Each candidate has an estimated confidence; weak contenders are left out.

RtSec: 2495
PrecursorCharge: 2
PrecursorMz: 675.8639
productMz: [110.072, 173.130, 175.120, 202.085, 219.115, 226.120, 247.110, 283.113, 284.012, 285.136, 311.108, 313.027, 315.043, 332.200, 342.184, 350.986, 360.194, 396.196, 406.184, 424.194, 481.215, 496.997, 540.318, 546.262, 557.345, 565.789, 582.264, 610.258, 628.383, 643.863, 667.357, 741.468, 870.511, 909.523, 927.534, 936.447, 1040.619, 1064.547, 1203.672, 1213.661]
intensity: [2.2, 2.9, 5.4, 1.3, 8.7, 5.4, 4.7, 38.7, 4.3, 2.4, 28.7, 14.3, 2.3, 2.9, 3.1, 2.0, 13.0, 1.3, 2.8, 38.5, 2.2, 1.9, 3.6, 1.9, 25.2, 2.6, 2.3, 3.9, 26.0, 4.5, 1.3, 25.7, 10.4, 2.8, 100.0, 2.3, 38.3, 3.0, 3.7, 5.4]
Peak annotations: 175.120 y1+ +R | 557.345 y5+ | 628.383 y6+ +A | 741.468 y7+ +I | 870.511 y8+ +E | 927.534 y9+ +G | 1040.619 y10+ +I | 1203.672 y11+ +Y | 311.108 b2+ +M[+15.9949]Y | 424.194 b3+ +I | 481.215 b4+ +G | 610.258 b5+ +E | 540.318 y5-NH3+ | 909.523 y9-H2O+ | 247.110 b2-CH4SO+ | 360.194 b3-CH4SO+ | 406.184 b3-H2O+ | 546.262 b5-CH4SO+ | 283.113 a2+ | 396.196 a3+ | 582.264 a5+ | 643.863 p-CH4SO++
Suggested sequence: M[+15.9949]YIGEIAPTALR
Assignment confidence: high
Formula: C60H99N15O18S
Share of listed intensity explained: 85%
Bond coverage: 8 of 11
Species: Homo sapiens
Precursor neutral mass: 1349.713 Da
Residues whose order the peaks leave open: P8-L11

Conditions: Species: Homo sapiens. Fragmentation was carried out by HCD.